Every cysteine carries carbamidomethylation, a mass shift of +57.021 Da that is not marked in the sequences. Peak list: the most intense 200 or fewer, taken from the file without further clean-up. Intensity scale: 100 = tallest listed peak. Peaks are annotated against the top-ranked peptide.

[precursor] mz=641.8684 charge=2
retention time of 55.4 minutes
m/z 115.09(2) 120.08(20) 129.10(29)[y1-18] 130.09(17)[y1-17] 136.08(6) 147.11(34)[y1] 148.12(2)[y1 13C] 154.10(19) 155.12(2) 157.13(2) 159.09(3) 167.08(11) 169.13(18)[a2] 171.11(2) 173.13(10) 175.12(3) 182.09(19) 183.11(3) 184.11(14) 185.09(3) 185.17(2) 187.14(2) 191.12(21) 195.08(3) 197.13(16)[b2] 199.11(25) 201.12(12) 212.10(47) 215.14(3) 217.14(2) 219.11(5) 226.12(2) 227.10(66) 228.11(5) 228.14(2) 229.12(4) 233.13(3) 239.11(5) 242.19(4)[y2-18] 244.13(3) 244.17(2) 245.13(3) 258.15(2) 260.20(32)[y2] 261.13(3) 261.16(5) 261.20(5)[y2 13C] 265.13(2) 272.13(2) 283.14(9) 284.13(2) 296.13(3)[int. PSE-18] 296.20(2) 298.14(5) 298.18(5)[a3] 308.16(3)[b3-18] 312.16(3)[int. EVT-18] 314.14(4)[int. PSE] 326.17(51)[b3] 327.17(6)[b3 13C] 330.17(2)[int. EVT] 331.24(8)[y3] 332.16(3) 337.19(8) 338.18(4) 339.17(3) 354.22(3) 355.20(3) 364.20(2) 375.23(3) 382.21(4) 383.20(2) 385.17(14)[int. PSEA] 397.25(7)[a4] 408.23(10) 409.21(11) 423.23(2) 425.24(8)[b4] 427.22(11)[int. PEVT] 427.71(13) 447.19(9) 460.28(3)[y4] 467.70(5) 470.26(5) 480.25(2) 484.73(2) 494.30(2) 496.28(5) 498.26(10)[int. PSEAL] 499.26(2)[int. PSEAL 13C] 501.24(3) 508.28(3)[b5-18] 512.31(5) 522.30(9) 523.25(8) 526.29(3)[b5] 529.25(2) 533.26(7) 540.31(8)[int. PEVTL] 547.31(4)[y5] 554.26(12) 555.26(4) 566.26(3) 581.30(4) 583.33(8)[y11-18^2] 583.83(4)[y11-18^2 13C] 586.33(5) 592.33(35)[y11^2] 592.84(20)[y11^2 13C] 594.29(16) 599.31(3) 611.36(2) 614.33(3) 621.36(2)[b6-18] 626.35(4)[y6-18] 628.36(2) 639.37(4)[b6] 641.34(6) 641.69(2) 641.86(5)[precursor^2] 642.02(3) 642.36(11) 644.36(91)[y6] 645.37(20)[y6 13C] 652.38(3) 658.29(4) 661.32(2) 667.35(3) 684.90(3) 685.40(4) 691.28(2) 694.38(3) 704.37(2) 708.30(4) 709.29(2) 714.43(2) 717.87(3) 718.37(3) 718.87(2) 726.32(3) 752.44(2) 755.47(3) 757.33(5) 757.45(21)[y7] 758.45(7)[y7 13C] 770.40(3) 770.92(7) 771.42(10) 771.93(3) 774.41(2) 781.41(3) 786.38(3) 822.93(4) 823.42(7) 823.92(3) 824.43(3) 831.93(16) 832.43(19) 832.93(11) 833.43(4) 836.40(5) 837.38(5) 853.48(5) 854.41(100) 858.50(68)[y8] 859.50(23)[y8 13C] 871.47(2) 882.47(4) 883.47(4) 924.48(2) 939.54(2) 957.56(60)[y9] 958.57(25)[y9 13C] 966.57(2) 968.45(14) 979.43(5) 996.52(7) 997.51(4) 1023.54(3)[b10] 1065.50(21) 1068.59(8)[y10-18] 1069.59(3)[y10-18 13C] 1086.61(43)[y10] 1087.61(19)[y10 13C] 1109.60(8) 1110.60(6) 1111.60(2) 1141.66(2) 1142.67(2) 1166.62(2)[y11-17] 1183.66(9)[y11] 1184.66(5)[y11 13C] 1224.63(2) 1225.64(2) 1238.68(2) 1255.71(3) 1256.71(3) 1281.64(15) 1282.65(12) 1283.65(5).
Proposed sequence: VPEVTLPSEALK
Est. probability: 0.99
Monoisotopic mass: 1281.7180 Da
Mass error: +3.3 ppm
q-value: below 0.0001
From protein: Mitochondrial proton/calcium exchanger protein (LETM1, A0A6J2DCY5)
Species: Zalophus californianus
Precursor neutral mass: 1281.722 Da
Apparently also in the isolation window: AFPNPYADFNK (2+, m/z 642.31): b2 219.11, y2 261.16, y3 408.23, y4 523.25, y5 594.29, y7 854.41, y8 968.45, y9 1065.50

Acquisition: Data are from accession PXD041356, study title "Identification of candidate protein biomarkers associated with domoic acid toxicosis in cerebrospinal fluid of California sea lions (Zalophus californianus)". Sample from Zalophus californianus. Recorded for this sample: material: cerebrospinal fluid; setting: stranded animals in rehabilitation, collected post-mortem. Digested with trypsin. Spectra were acquired on Orbitrap Fusion Lumos.